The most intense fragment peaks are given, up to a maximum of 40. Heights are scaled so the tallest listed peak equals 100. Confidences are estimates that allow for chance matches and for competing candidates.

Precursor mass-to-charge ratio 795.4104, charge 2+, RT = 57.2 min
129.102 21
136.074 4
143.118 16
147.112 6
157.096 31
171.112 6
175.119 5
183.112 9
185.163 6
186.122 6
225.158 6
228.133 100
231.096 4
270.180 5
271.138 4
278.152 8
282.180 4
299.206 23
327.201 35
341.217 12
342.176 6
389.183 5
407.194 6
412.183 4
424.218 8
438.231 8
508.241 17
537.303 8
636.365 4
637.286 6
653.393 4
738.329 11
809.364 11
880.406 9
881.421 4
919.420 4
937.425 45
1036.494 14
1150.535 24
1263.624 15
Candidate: GVAVINVGAATETEMK
Assignment confidence: high
Modifications: none
Chemical formula: C67H116N18O24S
Explained intensity: 86%
From protein: Chaperonin GroEL (groEL, A0A0K2G9S5)
Residues: 374-389
Organism: Nitrospira moscoviensis
What each peak is: [(129.102, "a2"), (143.118, "int VA-CO"), (147.112, "y1"), (157.096, "b2"), (171.112, "int VA"), (228.133, "b3"), (231.096, "int TE"), (270.180, "int VAV"), (271.138, "int NVG"), (278.152, "y2"), (299.206, "a4"), (327.201, "b4"), (342.176, "int NVGA"), (389.183, "y3-H2O"), (407.194, "y3"), (508.241, "y4"), (537.303, "b6-NH3"), (636.365, "b7-NH3"), (637.286, "y5"), (653.393, "b7"), (738.329, "y6"), (809.364, "y7"), (880.406, "y8"), (919.420, "y9-H2O"), (937.425, "y9"), (1036.494, "y10"), (1150.535, "y11"), (1263.624, "y12")]

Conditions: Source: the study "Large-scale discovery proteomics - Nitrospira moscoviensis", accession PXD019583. Species of origin: Nitrospira moscoviensis. Sample details: run type: fraction series; strain: M-1; genome: NZ_CP011801.1; material: cells; medium: NOB mineral salts medium with nitrite; setting: membrane bioreactor, steady state; extract: soluble protein fraction, high pH reversed-phase fractionated; fraction: high pH fraction 3. Peptides were generated by digestion with trypsin. Data were collected on Q Exactive.